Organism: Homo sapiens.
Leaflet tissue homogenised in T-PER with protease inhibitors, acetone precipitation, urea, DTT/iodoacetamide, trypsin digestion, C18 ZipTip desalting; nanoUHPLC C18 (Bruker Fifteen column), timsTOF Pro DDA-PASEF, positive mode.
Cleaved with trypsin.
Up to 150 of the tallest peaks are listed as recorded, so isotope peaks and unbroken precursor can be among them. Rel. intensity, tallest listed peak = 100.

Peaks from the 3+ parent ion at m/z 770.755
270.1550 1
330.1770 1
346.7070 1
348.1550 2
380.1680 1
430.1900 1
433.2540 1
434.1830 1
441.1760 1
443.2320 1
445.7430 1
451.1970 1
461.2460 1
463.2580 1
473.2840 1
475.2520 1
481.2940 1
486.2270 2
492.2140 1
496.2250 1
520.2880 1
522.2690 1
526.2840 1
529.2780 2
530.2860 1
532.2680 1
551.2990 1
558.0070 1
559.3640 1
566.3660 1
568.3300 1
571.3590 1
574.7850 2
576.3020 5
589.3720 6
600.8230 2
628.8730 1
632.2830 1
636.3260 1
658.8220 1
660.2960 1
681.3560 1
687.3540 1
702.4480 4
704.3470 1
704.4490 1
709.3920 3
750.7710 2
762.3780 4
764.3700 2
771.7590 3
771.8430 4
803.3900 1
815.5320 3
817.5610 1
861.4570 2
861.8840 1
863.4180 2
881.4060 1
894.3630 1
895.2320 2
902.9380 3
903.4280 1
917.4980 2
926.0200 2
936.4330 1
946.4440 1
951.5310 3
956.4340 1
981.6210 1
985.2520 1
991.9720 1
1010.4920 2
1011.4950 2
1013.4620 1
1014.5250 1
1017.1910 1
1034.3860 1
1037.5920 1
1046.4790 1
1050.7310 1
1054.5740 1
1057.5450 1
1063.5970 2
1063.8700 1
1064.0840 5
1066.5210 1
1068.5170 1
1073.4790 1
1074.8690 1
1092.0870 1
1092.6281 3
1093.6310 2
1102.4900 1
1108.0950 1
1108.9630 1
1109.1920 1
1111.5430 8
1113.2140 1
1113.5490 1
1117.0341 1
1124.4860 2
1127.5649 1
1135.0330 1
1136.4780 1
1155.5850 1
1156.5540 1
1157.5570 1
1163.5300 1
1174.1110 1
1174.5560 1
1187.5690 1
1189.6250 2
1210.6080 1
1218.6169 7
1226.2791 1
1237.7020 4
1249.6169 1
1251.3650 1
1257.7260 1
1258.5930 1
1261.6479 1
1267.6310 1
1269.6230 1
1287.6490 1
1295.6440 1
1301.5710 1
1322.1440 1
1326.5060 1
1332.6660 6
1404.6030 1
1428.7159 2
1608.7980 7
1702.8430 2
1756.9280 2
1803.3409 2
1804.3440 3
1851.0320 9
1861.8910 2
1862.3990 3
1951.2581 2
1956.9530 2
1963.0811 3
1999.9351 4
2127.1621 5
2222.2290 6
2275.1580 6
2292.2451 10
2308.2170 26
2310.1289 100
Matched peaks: 348.1550 -> b(3); 443.2320 -> b(4)-H2O; 461.2460 -> b(4); 481.2940 -> y(8)-NH3 2+; 571.3590 -> y(5)-H2O; 589.3720 -> y(5); 702.4480 -> y(6); 704.3470 -> b(6); 709.3920 -> y(17) 3+; 815.5320 -> y(7); 861.4570 -> b(14) 2+; 1054.5740 -> y(17)-H2O 2+; 1063.5970 -> y(17) 2+; 1092.6281 -> y(9); 1093.6310 -> y(9) isotope; 1218.6169 -> b(10); 1237.7020 -> y(10)-H2O; 1332.6660 -> b(11); 1608.7980 -> b(13); 1963.0811 -> y(16)
Interpretation: SPYIDKITHYNYLILSK(cam)GK
ID confidence: 35%
Runners-up: -
Observed mass: 2309.243 Da